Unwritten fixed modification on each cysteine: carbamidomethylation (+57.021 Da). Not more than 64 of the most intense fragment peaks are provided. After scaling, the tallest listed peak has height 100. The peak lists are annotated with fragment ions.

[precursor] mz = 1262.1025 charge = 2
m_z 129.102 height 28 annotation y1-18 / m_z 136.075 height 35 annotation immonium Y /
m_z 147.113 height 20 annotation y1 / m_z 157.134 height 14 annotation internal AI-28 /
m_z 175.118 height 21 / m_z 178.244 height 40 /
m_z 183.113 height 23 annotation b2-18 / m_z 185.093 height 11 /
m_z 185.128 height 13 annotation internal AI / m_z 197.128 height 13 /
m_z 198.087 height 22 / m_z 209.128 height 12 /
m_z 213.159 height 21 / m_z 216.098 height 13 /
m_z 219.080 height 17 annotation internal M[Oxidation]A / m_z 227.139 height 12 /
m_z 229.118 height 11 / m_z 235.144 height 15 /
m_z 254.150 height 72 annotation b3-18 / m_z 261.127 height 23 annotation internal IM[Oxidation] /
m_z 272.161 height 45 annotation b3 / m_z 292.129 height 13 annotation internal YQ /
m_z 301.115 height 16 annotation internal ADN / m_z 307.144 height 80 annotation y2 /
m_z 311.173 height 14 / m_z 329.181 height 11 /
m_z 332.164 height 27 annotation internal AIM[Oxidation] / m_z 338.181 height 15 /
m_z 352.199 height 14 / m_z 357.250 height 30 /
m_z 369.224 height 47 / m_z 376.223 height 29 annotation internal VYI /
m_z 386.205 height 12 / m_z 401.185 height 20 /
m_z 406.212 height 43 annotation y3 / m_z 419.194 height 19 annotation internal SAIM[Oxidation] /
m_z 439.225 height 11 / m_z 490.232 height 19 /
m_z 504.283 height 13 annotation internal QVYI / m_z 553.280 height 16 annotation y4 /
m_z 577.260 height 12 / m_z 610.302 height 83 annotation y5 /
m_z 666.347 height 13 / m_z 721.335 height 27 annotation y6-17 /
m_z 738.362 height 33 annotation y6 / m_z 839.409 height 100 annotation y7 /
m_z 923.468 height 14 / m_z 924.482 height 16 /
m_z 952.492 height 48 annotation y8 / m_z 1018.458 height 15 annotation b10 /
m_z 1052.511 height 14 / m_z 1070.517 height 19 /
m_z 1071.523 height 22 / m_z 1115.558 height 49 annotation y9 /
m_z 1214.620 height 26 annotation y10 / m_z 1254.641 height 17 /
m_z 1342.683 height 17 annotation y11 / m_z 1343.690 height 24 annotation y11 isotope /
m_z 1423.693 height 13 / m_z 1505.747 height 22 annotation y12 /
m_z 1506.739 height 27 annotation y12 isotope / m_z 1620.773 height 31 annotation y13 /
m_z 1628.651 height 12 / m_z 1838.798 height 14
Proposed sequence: LSAIM[Oxidation]ADNADYQVYITQGFVCK (confidence 0.99)
Modifications: oxidation on M5; Intensity explained: 66%; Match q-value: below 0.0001; Measured neutral mass: 2522.190 Da; Order taken from the database: L1-A3, I4-A9

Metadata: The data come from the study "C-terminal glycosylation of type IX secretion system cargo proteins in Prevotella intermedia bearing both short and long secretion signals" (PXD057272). Biological source: Prevotella intermedia ATCC 25611 = DSM 20706. Sample details: strain: ATCC 25611; medium: brain-heart infusion and tryptic soy broth with hemin, vitamin K and cysteine; time: 24 h growth. The digesting enzyme was trypsin. Spectrometer: Orbitrap Fusion Lumos.